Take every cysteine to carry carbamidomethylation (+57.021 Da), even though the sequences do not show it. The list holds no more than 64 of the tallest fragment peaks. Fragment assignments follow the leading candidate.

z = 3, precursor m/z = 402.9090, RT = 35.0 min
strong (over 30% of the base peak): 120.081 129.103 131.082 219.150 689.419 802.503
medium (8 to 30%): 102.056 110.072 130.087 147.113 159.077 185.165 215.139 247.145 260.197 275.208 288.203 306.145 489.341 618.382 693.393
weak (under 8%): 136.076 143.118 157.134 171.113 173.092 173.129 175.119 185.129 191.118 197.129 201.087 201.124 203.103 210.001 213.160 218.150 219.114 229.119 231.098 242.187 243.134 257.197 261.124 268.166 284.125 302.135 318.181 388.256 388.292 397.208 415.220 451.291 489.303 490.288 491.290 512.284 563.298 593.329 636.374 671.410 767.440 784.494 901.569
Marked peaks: 102.06 = E immonium; 120.08 = F immonium; 129.10 = y(1)-H2O; 130.09 = y(1)-NH3; 131.08 = a(2); 147.11 = y(1); 157.13 = int(IA-CO); 159.08 = b(2); 173.09 = int(AE-CO); 185.13 = int(IA); 185.17 = int(VI-CO); 191.12 = int(AF-CO); 197.13 = int(TL-H2O); 201.09 = int(AE); 203.10 = int(ET-CO); 213.16 = int(VI); 215.14 = int(TL); 219.11 = int(AF); 219.15 = int(FV-CO); 231.10 = int(ET); 242.19 = int(LK); 247.15 = int(FV); 257.20 = y(2)-H2O; 275.21 = y(2); 284.13 = int(AET-H2O); 302.14 = int(AET); 306.15 = b(3); 318.18 = int(AFV); 388.29 = y(3); 415.22 = int(IAET); 451.29 = y(8)^2; 489.34 = y(4); 618.38 = y(5); 671.41 = y(6)-H2O; 689.42 = y(6); 784.49 = y(7)-H2O; 802.50 = y(7); 901.57 = y(8)
Sequence: SAFVIAETLKK (very high, 99%)
Mods: none
Precursor mass error: +2.6 ppm
Explained intensity: 80%
Bonds covered: 9 of 10
From protein: Reticulocalbin-2-like (LOC116288785, A0A6P8HFX3)
Position in protein: 254-264
Cleavage: one end was not made by the enzyme

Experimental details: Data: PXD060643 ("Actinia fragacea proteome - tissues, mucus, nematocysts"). The material is from Actinia fragacea. Experimental condition: extract: SDT buffer protein extract, trypsin digest. Enzymatic digestion was performed using trypsin. The peptide ions were fragmented by HCD; the mass spectrometer was Q Exactive HF.